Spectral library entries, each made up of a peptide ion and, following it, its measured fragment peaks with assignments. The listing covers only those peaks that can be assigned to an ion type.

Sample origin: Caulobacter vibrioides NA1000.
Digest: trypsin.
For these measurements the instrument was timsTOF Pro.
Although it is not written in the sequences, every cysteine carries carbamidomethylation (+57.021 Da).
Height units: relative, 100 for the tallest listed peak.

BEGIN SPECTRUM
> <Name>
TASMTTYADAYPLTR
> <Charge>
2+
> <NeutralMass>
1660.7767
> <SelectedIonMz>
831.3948
242.111; 27 = b3-H2O
260.121; 20 = b3
373.155; 11 = b4-H2O
391.163; 33 = b4
474.198; 37 = b5-H2O
486.300; 87 = y4
492.218; 14 = b5
575.248; 11 = b6-H2O
585.788; 8 = y10++
593.260; 15 = b6
627.312; 7 = y11-H2O++
636.307; 6 = y11++
649.365; 56 = y5
720.408; 17 = y6
736.354; 36 = y13-H2O++
738.306; 24 = b7-H2O
822.400; 8 = precursor-H2O++
822.884; 24 = precursor-NH3++
835.431; 32 = y7
906.464; 100 = y8
942.387; 23 = b9
1069.526; 54 = y9
1170.577; 48 = y10
1271.623; 36 = y11
1661.787; 73 = precursor
END SPECTRUM
Probability: 99%

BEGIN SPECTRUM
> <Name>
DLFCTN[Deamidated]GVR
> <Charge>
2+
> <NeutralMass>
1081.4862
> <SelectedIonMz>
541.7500
229.114; 11 = b2
308.106; 4 = internal FC
313.196; 3 = y3-H2O
331.208; 13 = y3
376.187; 3 = b3
446.235; 16 = y4
484.234; 2 = y8++
530.254; 4 = y5-NH3
536.214; 2 = b4
547.281; 79 = y5
690.285; 6 = y6-NH3
707.313; 100 = y6
836.375; 2 = y7-H2O
854.379; 95 = y7
END SPECTRUM
Probability: 99%